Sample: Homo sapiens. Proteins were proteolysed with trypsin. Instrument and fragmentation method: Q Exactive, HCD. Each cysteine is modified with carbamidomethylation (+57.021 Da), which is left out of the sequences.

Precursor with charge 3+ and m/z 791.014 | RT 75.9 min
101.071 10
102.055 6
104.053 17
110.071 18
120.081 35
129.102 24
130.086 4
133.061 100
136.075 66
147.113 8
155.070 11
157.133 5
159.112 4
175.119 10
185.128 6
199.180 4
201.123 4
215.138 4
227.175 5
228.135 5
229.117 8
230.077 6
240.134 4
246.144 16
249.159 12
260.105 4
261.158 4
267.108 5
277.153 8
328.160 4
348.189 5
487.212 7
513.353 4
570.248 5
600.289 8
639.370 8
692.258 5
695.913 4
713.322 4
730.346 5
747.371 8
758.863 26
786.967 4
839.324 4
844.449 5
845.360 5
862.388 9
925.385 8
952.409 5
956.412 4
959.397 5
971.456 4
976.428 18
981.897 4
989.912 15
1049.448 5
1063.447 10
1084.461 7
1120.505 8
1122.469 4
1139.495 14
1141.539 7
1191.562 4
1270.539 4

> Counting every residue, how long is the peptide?
It contains 19 residues.

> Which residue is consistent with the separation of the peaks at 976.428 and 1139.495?
Delta = 163.067; match: tyrosine (Y) (residue mass 163.063).

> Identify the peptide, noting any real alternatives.
KENDLFDNYMQQDAHEFLN [0.99]

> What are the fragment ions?
101.071: imm Q
102.055: imm E
104.053: imm M
110.071: imm H
120.081: imm F
133.061: y(1)
136.075: imm Y
228.135: y(2)-H2O
229.117: y(2)-NH3
230.077: int ND
240.134: b(2)-H2O
246.144: y(2)
260.105: int MQ
261.158: int LF
267.108: int HE
487.212: b(4)
570.248: b(9)^2
600.289: b(5)
713.322: y(6)-NH3
730.346: y(6)
747.371: b(6)
845.360: b(7)-NH3
862.388: b(7)
925.385: b(15)^2
956.412: y(8)-NH3
959.397: b(8)-NH3
976.428: b(8)
989.912: b(16)^2
1063.447: b(17)^2
1084.461: y(9)-NH3
1122.469: b(9)-NH3
1139.495: b(9)
1270.539: b(10)

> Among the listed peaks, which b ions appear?
b4, b5, b6, b7, b8, b9, b10, b15, b16 and b17.